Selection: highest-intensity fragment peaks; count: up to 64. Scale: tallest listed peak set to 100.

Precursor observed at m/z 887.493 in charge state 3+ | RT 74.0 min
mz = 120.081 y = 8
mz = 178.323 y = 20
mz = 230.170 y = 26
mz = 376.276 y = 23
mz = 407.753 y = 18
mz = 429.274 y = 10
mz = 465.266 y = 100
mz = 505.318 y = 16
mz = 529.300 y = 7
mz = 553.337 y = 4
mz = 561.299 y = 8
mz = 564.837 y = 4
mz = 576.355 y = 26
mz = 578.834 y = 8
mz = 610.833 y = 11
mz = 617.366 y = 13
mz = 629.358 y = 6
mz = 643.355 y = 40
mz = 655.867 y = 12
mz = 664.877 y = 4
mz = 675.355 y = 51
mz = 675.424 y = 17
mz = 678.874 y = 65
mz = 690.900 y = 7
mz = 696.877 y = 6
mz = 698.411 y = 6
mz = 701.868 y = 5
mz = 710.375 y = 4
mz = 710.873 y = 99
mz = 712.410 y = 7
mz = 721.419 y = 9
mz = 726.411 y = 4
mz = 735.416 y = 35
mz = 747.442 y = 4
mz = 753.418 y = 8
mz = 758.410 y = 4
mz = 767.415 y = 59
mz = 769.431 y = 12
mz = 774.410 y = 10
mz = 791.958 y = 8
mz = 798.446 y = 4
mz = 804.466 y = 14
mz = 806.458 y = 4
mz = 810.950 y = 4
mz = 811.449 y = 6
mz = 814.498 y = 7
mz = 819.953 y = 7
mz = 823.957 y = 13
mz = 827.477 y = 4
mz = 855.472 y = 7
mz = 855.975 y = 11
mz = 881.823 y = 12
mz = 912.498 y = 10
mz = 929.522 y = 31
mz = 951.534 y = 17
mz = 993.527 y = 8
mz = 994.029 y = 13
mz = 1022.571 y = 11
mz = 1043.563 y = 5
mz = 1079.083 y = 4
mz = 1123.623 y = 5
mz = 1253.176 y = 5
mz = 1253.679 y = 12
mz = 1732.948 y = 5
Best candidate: (tmt)-LRK(lac)DDPIGNLNTAFEVAEK(tmt) (likely)
Ion assignments:
120.081 immonium F
230.170 cleaved tag
376.276 y1
407.753 b4++
465.266 b5++
505.318 y2
576.355 y3
655.867 b9++
675.424 y4
712.410 b10++
769.431 b11++
804.466 y5
810.950 b12-H2O++
811.449 b12-H2O++ 13C
814.498 b4
819.953 b12++
855.472 b13++
855.975 b13++ 13C
881.823 p-NH3+++
912.498 b5-NH3
929.522 b5
951.534 y6
993.527 b15++
994.029 b15++ 13C
1022.571 y7
1123.623 y8

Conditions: The material is from Mus musculus. Sample details: strain: C57BL/6J; material: quadriceps muscle; extract: TiO2 phosphopeptide enrichment (acetyl-lysine flow-through); sex: male; mixed groups: young, aged, aged + Corylin, pooled reference. Digestion enzyme: trypsin. MS instrument: Orbitrap Fusion Lumos.